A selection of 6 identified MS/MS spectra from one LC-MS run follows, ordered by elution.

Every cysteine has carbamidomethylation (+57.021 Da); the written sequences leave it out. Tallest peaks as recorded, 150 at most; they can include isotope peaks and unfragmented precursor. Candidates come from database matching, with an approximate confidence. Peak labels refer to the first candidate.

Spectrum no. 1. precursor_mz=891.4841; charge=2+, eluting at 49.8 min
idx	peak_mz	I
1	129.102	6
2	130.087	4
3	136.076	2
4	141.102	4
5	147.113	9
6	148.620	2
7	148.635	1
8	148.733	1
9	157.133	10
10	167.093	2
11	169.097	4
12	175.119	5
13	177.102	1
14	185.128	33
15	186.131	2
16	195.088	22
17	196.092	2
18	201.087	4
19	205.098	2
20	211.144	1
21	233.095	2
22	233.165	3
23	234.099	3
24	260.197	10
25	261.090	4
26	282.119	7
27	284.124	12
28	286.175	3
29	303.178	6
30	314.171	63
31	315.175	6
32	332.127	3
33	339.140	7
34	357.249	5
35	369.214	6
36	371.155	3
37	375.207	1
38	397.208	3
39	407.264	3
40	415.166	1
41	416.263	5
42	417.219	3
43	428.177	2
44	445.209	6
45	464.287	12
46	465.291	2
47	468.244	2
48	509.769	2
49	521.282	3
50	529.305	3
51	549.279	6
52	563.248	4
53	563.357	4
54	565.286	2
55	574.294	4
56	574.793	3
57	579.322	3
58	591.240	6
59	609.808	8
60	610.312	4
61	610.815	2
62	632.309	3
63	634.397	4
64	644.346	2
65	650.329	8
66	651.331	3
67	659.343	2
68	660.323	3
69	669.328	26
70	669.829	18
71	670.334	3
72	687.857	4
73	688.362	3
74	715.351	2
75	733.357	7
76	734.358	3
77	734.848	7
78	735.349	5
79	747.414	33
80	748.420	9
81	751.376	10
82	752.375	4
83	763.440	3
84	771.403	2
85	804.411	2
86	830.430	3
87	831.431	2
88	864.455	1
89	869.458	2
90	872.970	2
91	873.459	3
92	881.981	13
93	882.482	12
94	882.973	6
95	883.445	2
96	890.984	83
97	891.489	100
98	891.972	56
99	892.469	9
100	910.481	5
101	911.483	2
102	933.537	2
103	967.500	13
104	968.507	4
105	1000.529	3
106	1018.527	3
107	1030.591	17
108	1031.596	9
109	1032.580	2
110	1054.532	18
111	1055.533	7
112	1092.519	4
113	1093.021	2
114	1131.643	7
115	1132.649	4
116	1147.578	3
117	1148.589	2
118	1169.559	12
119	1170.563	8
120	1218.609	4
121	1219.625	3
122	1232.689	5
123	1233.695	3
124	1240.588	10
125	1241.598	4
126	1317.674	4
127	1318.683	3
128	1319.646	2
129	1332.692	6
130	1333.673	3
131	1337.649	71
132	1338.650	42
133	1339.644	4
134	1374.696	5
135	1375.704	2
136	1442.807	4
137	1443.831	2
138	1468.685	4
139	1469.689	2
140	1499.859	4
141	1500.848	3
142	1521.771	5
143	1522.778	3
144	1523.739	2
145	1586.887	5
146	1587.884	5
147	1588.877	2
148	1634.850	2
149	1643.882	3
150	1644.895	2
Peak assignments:
147.113 → y1+ +K
260.197 → y2+ +I
407.264 → y3+ +F
464.287 → y4+ +G
563.357 → y5+ +V
634.397 → y6+ +A
763.440 → y7+ +E
933.537 → y9+ +GI
1030.591 → y10+ +P
1131.643 → y11+ +T
1232.689 → y12+ +T
1442.807 → y14+ +PL
1499.859 → y15+ +G
1586.887 → y16+ +S
1643.882 → y17+ +G
195.088 → b2+ +HG
282.119 → b3+ +S
339.140 → b4+ +G
549.279 → b6+ +PL
650.329 → b7+ +T
751.376 → b8+ +T
1018.527 → b11+ +PGI
509.769 → b11++
1147.578 → b12+ +E
574.294 → b12++
1218.609 → b13+ +A
609.808 → b13++
1317.674 → b14+ +V
659.343 → b14++
1374.696 → b15+ +G
687.857 → b15++
1521.771 → b16+ +F
1634.850 → b17+ +I
129.102 → y1-H2O+
130.087 → y1-NH3+
632.309 → b7-H2O+
733.357 → b8-H2O+
830.430 → b9-H2O+
1000.529 → b11-H2O+
565.286 → b12-H2O++
167.093 → a2+
521.282 → a6+
881.981 → precursor-H2O++
890.984 → precursor++
314.171 → int. IEA
369.214 → int. GPLT
397.208 → int. PGIE
468.244 → int. PGIEA
196.092 → b2+ 13C
315.175 → int. IEA 13C
465.291 → y4+ 13C
574.793 → b12++ 13C
610.312 → b13++ 13C
610.815 → b13++ 13C2
651.331 → b7+ 13C
688.362 → b15++ 13C
734.358 → b8-H2O+ 13C
752.375 → b8+ 13C
831.431 → b9-H2O+ 13C
882.482 → precursor-H2O++ 13C
891.489 → precursor++ 13C
1031.596 → y10+ 13C
1132.649 → y11+ 13C
1148.589 → b12+ 13C
1233.695 → y12+ 13C
1318.683 → b14+ 13C
1375.704 → b15+ 13C
1522.778 → b16+ 13C
1587.884 → y16+ 13C
1588.877 → y16+ 13C2
1644.895 → y17+ 13C
Candidate peptides:
1. HGSGPLTTPGIEAVGFIK at M+1 (confidence 99%)
Formula: C81H129N21O24; Matched intensity: 50%; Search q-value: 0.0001; Source protein: Glucose-methanol-choline oxidoreductase N-terminal domain-containing protein (PSYICH_LOCUS8790, A0A9P0GFY0)

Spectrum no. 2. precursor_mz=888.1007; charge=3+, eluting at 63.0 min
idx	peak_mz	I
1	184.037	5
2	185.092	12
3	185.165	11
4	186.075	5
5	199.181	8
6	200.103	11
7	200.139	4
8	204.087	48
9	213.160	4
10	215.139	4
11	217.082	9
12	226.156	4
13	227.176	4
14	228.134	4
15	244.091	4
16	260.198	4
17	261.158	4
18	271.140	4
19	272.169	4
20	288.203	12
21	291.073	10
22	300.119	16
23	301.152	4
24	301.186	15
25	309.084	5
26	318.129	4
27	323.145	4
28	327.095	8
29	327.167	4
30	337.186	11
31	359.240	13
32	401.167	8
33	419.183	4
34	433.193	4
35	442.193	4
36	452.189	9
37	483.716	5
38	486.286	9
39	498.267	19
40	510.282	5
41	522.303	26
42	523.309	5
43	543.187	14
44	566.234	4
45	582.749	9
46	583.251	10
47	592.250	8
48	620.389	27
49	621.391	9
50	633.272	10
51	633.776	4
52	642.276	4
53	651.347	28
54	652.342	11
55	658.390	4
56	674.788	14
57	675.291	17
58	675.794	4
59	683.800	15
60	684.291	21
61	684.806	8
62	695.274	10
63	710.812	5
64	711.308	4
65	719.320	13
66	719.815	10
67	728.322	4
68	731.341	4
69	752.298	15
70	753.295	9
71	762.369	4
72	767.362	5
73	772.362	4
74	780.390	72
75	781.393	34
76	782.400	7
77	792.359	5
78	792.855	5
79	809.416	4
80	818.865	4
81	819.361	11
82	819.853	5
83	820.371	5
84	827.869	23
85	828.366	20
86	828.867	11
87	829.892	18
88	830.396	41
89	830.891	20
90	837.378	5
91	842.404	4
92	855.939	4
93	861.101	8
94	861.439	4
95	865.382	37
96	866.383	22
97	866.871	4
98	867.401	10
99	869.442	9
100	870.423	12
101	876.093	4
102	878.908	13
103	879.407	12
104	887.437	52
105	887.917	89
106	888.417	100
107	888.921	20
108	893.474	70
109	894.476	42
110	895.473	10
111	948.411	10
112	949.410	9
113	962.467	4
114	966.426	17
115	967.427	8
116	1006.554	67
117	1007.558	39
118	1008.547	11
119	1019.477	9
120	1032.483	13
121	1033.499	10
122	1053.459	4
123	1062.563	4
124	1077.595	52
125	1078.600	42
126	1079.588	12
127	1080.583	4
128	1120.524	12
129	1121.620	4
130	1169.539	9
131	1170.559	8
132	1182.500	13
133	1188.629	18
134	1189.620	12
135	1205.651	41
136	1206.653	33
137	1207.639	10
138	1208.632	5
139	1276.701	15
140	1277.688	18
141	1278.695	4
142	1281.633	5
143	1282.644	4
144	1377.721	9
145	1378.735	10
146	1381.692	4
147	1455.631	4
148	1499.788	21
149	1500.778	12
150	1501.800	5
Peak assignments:
288.203 → y2+ +LR
359.240 → y3+ +A
522.303 → y4+ +Y
651.347 → y5+ +E
780.390 → y6+ +E
893.474 → y7+ +I
1006.554 → y8+ +L
1077.595 → y9+ +A
1205.651 → y10+ +Q
1276.701 → y11+ +A
1377.721 → y12+ +T
323.145 → b3+ +ANH
452.189 → b4+ +E
566.234 → b5+ +N
695.274 → b6+ +E
752.298 → b7+ +G
865.382 → b8+ +I
433.193 → b8++
966.426 → b9+ +T
483.716 → b9++
1053.459 → b10+ +S
1182.500 → b11+ +E
642.276 → b12++ +T
1455.631 → b14+ +TA
728.322 → b14++
792.359 → b15++ +Q
827.869 → b16++ +A
762.369 → y6-H2O+
1188.629 → y10-NH3+
948.411 → b9-H2O+
582.749 → b11-H2O++
633.272 → b12-H2O++
683.800 → b13-H2O++
684.291 → b13-NH3++
719.320 → b14-H2O++
818.865 → b16-H2O++
819.361 → b16-NH3++
887.437 → precursor+++
199.181 → int. LI-CO
200.103 → int. AQ
215.139 → int. IT
217.082 → int. SE
227.176 → int. LI
244.091 → int. EN
271.140 → int. AQA
300.119 → int. TSE-H2O
301.152 → int. TAQ
318.129 → int. TSE
523.309 → y4+ 13C
583.251 → b11-H2O++ 13C
633.776 → b12-H2O++ 13C
719.815 → b14-H2O++ 13C
753.295 → b7+ 13C
781.393 → y6+ 13C
782.400 → y6+ 13C2
792.855 → b15++ 13C
828.366 → b16++ 13C
828.867 → b16++ 13C2
866.383 → b8+ 13C
894.476 → y7+ 13C
895.473 → y7+ 13C2
949.410 → b9-H2O+ 13C
967.427 → b9+ 13C
1007.558 → y8+ 13C
1078.600 → y9+ 13C
1206.653 → y10+ 13C
1378.735 → y12+ 13C
Candidate peptides:
1. ANHENEGITSETTAQALIEEYALR at M+2 (confidence 99%)
Formula: C112H178N32O43; Matched intensity: 55%; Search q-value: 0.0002; Source protein: Vacuolar protein sorting-associated protein VTA1-like protein (PSYICH_LOCUS6112, A0A9P0CR36)

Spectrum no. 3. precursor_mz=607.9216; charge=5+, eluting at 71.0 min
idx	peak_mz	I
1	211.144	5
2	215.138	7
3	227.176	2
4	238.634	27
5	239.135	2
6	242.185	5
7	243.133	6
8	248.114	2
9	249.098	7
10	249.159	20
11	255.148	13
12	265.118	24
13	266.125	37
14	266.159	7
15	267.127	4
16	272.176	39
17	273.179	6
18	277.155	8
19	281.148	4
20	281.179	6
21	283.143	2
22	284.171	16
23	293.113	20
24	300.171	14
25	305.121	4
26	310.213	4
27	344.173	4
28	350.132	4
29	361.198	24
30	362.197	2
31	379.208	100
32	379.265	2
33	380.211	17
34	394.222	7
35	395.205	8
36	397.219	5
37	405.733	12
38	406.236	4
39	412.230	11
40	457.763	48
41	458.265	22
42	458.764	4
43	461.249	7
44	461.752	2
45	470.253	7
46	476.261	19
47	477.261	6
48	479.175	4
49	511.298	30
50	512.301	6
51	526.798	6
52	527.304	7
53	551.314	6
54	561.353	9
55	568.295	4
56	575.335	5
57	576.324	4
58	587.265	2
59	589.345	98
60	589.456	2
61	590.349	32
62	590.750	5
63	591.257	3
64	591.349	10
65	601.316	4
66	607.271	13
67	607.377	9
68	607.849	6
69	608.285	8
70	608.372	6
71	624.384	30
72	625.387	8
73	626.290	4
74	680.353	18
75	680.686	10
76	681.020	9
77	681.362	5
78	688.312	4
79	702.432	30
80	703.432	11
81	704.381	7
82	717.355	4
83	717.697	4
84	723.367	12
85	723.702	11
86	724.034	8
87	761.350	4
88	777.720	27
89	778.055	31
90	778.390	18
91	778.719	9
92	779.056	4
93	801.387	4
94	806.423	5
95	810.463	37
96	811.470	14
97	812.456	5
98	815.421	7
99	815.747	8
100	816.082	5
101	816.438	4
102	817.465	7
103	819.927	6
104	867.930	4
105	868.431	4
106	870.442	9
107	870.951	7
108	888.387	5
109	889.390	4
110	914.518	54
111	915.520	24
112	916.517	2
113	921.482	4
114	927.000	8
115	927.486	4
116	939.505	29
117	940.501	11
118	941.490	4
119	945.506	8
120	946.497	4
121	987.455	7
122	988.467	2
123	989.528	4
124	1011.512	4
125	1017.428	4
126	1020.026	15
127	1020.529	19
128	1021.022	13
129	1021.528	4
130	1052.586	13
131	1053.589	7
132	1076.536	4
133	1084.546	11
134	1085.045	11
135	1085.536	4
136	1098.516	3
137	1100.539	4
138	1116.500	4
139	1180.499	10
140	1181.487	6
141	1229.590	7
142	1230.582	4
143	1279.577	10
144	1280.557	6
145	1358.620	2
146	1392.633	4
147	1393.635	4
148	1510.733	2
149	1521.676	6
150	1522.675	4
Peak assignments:
284.171 → y2+ +HK
412.230 → y3+ +Q
511.298 → y4+ +V
624.384 → y5+ +L
810.463 → y6+ +W
405.733 → y6++
939.505 → y7+ +E
470.253 → y7++
1052.586 → y8+ +L
526.798 → y8++
819.927 → y13++
927.000 → y15++ +LT
1020.026 → y17++ +GE
680.353 → y17+++
1084.546 → y18++ +E
723.367 → y18+++
777.720 → y19+++ +Y
815.421 → y20+++ +I
266.125 → b2+ +HQ
379.208 → b3+ +I
476.261 → b4+ +P
238.634 → b4++
589.345 → b5+ +I
702.432 → b6+ +I
266.159 → y2-H2O+
394.222 → y3-H2O+
395.205 → y3-NH3+
397.219 → y6-NH3++
1011.512 → y17-NH3++
248.114 → b2-H2O+
249.098 → b2-NH3+
361.198 → b3-H2O+
561.353 → a5+
211.144 → int. IP
215.138 → int. LT
227.176 → int. II
243.133 → int. EL
249.159 → int. IY-CO
265.118 → int. YE-CO
272.176 → int. WL-CO
277.155 → int. IY
293.113 → int. YE
300.171 → int. WL
350.132 → int. YEG
479.175 → int. YEGE
239.135 → b4++ 13C
267.127 → b2+ 13C
273.179 → int. WL-CO 13C
380.211 → b3+ 13C
406.236 → y6++ 13C
477.261 → b4+ 13C
512.301 → y4+ 13C
527.304 → y8++ 13C
590.349 → b5+ 13C
591.349 → b5+ 13C2
625.387 → y5+ 13C
680.686 → y17+++ 13C
681.020 → y17+++ 13C2
703.432 → b6+ 13C
723.702 → y18+++ 13C
724.034 → y18+++ 13C2
778.055 → y19+++ 13C
778.390 → y19+++ 13C2
778.719 → y19+++ 13C3
811.470 → y6+ 13C
940.501 → y7+ 13C
1020.529 → y17++ 13C
1021.022 → y17++ 13C2
1021.528 → y17++ 13C3
1053.589 → y8+ 13C
1085.045 → y18++ 13C
Candidate peptides:
1. HQIPIIYEGELTKEDDVLEWLVQHK at M+3 (confidence 99%)
Formula: C139H214N34O42; Matched intensity: 68%; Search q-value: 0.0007; Source protein: Thioredoxin domain-containing protein (PSYICH_LOCUS13822, A0A9P0DBS1)

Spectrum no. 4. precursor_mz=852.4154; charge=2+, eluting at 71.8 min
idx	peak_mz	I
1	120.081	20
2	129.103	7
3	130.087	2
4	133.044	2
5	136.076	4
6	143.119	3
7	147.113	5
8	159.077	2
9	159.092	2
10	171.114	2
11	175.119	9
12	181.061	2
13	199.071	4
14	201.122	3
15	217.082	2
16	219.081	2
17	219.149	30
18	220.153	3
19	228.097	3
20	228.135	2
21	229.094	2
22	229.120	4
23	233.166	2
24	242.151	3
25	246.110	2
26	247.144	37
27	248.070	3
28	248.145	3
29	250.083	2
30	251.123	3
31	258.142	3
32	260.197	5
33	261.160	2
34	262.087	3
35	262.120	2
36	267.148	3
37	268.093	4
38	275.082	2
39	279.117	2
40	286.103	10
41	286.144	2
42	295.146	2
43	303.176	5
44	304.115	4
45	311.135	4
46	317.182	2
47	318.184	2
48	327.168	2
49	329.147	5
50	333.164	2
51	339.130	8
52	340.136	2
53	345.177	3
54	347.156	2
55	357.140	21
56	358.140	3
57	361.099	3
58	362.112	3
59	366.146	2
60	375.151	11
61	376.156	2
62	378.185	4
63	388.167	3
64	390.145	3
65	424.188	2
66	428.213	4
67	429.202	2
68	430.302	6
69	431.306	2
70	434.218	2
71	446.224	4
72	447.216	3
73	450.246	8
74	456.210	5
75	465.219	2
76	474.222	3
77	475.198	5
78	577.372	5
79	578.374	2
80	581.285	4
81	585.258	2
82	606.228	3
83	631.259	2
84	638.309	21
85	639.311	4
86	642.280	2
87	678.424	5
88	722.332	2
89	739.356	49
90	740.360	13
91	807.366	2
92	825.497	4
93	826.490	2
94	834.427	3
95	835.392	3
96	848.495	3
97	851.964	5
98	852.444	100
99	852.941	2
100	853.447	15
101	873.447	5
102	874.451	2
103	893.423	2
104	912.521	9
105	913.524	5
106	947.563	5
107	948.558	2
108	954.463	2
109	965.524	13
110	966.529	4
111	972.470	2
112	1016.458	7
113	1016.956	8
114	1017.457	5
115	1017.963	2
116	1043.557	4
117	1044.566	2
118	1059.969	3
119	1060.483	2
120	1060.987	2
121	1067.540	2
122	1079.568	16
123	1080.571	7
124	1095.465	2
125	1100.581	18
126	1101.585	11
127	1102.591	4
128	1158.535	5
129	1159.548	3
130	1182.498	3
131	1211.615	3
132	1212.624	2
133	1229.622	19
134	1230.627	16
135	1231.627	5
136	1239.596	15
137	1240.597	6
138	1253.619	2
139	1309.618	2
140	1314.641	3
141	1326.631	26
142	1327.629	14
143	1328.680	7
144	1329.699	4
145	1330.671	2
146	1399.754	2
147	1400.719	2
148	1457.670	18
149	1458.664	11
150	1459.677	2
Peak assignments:
147.113 → y1+ +K
260.197 → y2+ +I
430.302 → y4+ +GI
577.372 → y5+ +F
678.424 → y6+ +T
825.497 → y7+ +F
912.521 → y8+ +S
1043.557 → y9+ +M
1100.581 → y10+ +G
1229.622 → y11+ +E
1328.680 → y12+ +V
217.082 → b2+ +ES
304.115 → b3+ +S
375.151 → b4+ +A
474.222 → b5+ +V
129.103 → y1-H2O+
130.087 → y1-NH3+
1211.615 → y11-H2O+
199.071 → b2-H2O+
286.103 → b3-H2O+
357.140 → b4-H2O+
456.210 → b5-H2O+
585.258 → b6-H2O+
642.280 → b7-H2O+
347.156 → a4+
446.224 → a5+
228.097 → int. SSA-H2O
246.110 → int. SSA
318.184 → int. FGI
345.177 → int. SSAV
366.146 → int. MSF
120.081 → immonium F
358.140 → b4-H2O+ 13C
376.156 → b4+ 13C
431.306 → y4+ 13C
578.374 → y5+ 13C
913.524 → y8+ 13C
1044.566 → y9+ 13C
1101.585 → y10+ 13C
1102.591 → y10+ 13C2
1212.624 → y11-H2O+ 13C
1230.627 → y11+ 13C
1231.627 → y11+ 13C2
Candidate peptides:
1. ESSAVEGMSFTFGIIK at M+1 (confidence 90%)
Formula: C76H119N17O25S; Matched intensity: 27%; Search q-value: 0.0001; Source protein: Amidase domain-containing protein (PSYICH_LOCUS7365, A0A9P0CU73)

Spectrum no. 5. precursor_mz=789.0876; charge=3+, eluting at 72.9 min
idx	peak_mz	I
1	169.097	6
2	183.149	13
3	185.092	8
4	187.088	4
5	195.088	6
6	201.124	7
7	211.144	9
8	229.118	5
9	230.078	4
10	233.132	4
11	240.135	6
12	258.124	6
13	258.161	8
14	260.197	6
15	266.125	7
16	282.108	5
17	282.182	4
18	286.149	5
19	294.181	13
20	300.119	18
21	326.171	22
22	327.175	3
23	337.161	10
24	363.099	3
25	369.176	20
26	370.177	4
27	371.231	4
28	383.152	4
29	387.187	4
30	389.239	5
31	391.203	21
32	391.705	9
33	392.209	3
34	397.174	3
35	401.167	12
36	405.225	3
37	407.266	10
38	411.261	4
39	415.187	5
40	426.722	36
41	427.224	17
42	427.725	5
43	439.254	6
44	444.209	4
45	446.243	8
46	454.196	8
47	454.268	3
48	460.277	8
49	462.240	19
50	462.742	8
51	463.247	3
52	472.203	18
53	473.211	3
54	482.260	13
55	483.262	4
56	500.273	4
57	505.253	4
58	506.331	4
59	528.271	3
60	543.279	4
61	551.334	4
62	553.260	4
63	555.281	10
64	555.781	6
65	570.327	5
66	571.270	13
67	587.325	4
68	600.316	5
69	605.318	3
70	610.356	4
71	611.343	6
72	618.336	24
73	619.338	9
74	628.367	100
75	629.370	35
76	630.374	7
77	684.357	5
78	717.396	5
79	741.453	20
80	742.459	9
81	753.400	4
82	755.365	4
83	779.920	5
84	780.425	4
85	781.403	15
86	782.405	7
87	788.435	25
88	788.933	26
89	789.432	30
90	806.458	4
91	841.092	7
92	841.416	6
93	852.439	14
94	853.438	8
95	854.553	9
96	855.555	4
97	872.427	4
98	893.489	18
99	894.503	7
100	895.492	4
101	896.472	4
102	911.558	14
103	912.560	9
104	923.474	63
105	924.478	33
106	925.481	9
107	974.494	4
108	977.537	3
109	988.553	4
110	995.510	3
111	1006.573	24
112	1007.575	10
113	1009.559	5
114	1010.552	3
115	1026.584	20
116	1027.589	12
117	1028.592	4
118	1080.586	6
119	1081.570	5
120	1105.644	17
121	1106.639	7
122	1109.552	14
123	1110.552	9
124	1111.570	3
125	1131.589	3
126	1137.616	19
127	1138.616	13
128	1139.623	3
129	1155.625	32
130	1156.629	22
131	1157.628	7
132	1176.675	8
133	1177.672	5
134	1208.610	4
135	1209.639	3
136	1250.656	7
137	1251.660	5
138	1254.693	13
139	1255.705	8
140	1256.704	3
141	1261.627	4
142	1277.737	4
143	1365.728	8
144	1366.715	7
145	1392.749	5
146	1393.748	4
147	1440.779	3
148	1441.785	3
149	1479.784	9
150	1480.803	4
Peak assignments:
260.197 → y2+ +LK
389.239 → y3+ +E
460.277 → y4+ +A
628.367 → y6+ +PA
741.453 → y7+ +I
371.231 → y7++
911.558 → y9+ +GL
1026.584 → y10+ +N(deam)
1155.625 → y11+ +E
1254.693 → y12+ +V
1440.779 → y13+ +W
195.088 → b2+ +GH
266.125 → b3+ +A
337.161 → b4+ +A
505.253 → b6+ +PA
618.336 → b7+ +L
781.403 → b8+ +Y
391.203 → b8++
852.439 → b9+ +A
426.722 → b9++
923.474 → b10+ +A
462.240 → b10++
1109.552 → b11+ +W
555.281 → b11++
755.365 → b15++
610.356 → y6-H2O+
611.343 → y6-NH3+
1009.559 → y10-NH3+
1137.616 → y11-H2O+
753.400 → a8+
169.097 → int. AP
183.149 → int. IP-CO
201.124 → int. VE-CO
211.144 → int. IP
229.118 → int. VE
240.135 → int. AAP
258.124 → int. AW
282.182 → int. PAL
369.176 → int. PAAE
401.167 → int. VEN(deam)G
482.260 → int. PAAEL
370.177 → int. PAAE 13C
391.705 → b8++ 13C
392.209 → b8++ 13C2
427.224 → b9++ 13C
427.725 → b9++ 13C2
462.742 → b10++ 13C
463.247 → b10++ 13C2
483.262 → int. PAAEL 13C
555.781 → b11++ 13C
619.338 → b7+ 13C
629.370 → y6+ 13C
630.374 → y6+ 13C2
742.459 → y7+ 13C
782.405 → b8+ 13C
853.438 → b9+ 13C
912.560 → y9+ 13C
924.478 → b10+ 13C
925.481 → b10+ 13C2
1027.589 → y10+ 13C
1028.592 → y10+ 13C2
1110.552 → b11+ 13C
1138.616 → y11-H2O+ 13C
1139.623 → y11-H2O+ 13C2
1156.629 → y11+ 13C
1157.628 → y11+ 13C2
1255.705 → y12+ 13C
1256.704 → y12+ 13C2
1441.785 → y13+ 13C
Candidate peptides:
1. GHAAPALYAAWVEN(deam)GLIPAAELK at M+2 (confidence 90%)
Formula: C110H167N27O31; Matched intensity: 61%; Source protein: transketolase (PSYICH_LOCUS14143, A0A9P0DD90)

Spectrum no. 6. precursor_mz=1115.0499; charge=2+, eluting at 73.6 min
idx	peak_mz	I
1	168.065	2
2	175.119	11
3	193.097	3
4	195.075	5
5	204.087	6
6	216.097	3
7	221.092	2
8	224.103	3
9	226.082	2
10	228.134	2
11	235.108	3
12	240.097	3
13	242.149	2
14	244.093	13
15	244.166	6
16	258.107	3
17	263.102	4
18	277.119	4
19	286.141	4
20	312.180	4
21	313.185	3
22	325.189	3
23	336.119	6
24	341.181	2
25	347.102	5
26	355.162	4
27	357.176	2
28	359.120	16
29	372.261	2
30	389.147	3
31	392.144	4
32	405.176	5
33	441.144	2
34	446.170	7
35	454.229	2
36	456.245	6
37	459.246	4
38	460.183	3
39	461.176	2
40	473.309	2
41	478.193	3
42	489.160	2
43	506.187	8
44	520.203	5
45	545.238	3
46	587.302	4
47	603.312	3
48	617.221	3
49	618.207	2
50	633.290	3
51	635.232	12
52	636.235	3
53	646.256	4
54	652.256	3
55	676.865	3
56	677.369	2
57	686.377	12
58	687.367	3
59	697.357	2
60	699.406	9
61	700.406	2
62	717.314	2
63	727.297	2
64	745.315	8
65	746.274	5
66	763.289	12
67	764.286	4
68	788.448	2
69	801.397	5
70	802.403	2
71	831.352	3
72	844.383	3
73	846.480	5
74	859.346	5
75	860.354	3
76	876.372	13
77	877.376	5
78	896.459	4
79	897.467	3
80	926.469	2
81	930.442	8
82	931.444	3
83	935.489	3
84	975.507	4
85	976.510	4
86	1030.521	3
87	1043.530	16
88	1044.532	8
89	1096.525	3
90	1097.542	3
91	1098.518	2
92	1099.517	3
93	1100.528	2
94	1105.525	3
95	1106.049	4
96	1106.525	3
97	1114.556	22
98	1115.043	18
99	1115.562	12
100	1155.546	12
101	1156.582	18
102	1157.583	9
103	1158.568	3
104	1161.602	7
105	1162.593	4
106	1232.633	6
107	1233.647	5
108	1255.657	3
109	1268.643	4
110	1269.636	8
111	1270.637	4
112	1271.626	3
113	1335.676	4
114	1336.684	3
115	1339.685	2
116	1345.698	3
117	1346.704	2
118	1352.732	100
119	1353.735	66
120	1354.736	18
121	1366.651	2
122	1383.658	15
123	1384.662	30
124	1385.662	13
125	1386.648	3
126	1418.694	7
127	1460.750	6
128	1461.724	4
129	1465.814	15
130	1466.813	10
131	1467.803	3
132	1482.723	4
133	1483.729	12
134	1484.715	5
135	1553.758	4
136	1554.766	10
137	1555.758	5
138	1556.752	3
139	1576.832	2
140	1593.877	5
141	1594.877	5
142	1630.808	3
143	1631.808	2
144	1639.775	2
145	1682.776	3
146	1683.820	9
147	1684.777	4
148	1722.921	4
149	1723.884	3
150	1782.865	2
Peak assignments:
175.119 → y1+ +R
312.180 → y2+ +H
459.246 → y3+ +F
587.302 → y4+ +Q
686.377 → y5+ +V
801.397 → y6+ +D
930.442 → y7+ +E
1043.530 → y8+ +L
1352.732 → y11+ +PVI
676.865 → y11++
1465.814 → y12+ +L
1593.877 → y13+ +Q
1722.921 → y14+ +E
935.489 → y15++ +F
244.093 → b2+ +NE
359.120 → b3+ +D
506.187 → b4+ +F
635.232 → b5+ +E
763.289 → b6+ +Q
876.372 → b7+ +L
1576.832 → y13-NH3+
226.082 → b2-H2O+
489.160 → b4-NH3+
617.221 → b5-H2O+
618.207 → b5-NH3+
859.346 → b7-NH3+
216.097 → a2+
478.193 → a4+
1106.049 → precursor-NH3++
1114.556 → precursor++
228.134 → int. VQ
235.108 → int. DF-CO
240.097 → int. EQ-H2O
242.149 → int. QL
258.107 → int. EQ
263.102 → int. DF
277.119 → int. FE
392.144 → int. EDF
405.176 → int. FEQ
520.203 → int. DFEQ
636.235 → b5+ 13C
677.369 → y11++ 13C
764.286 → b6+ 13C
802.403 → y6+ 13C
860.354 → b7-NH3+ 13C
877.376 → b7+ 13C
931.444 → y7+ 13C
1044.532 → y8+ 13C
1353.735 → y11+ 13C
1354.736 → y11+ 13C2
1466.813 → y12+ 13C
1594.877 → y13+ 13C
Candidate peptides:
1. NEDFEQLPVILEDVQFHR at M+1 (confidence 99%)
Formula: C100H150N26O32; Matched intensity: 51%; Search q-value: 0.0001; Source protein: Fatty acid synthase (PSYICH_LOCUS15116, A0A9P0DBQ1)

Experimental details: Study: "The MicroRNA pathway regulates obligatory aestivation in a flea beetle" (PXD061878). The sample is from Psylliodes chrysocephalus. The enzyme used for digestion was trypsin. Peptides were fragmented with HCD and the spectra were recorded on Q Exactive.